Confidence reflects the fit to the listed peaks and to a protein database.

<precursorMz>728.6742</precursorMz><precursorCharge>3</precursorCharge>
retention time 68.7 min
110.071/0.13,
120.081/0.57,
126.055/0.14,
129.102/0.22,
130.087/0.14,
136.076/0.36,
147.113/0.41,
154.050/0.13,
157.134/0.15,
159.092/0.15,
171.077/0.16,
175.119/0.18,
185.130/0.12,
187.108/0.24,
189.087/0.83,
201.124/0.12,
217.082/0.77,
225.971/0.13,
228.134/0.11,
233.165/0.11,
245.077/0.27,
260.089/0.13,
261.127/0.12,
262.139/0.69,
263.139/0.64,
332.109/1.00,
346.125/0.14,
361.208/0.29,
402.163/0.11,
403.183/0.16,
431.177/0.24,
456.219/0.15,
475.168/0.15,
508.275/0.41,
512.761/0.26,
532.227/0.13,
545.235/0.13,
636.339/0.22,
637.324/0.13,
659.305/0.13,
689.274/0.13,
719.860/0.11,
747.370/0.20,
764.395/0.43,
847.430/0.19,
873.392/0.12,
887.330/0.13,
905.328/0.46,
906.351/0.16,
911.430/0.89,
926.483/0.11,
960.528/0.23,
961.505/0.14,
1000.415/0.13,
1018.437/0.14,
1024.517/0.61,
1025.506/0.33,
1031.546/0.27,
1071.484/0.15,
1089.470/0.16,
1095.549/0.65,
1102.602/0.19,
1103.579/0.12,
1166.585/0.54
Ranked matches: {"SEDVTEDELAALM[Oxidation]QQFVDK": "99%"}
Mods: oxidation on M13; Precursor mass error: +3.1 ppm; Backbone bonds with an ion: 15 of 18; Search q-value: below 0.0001
Annotation: 120.081 is imm(F), 129.102 is y1-H2O+, 130.087 is y1-NH3+, 147.113 is y1+, 157.134 is LA-CO internal, 185.130 is LA internal, 189.087 is a2+, 201.124 is VT internal, 217.082 is b2+, 245.077 is ED internal, 261.127 is LM[Oxidation] internal, 262.139 is y2+, 332.109 is b3+, 346.125 is TED internal, 361.208 is y3+, 403.183 is a4+, 431.177 is b4+, 456.219 is y7++, 475.168 is TEDE internal, 508.275 is y4+, 512.761 is y8++, 532.227 is b5+, 636.339 is y5+, 747.370 is y6-NH3+, 764.395 is y6+, 847.430 is y7-CH4SO+, 887.330 is b8-H2O+, 905.328 is b8+, 911.430 is y7+, 1000.415 is b9-H2O+, 1024.517 is y8+, 1031.546 is y9-CH4SO+, 1089.470 is b10+, 1095.549 is y9+, 1166.585 is y10+

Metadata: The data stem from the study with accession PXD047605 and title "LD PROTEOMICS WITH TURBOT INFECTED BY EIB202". The material is from Scophthalmus maximus. Sample details: material: liver lipid droplets; time: 48 hours post-injection; treatment: PBS injection (control). Digestion: trypsin. Recorded with HCD fragmentation (instrument: Q Exactive HF).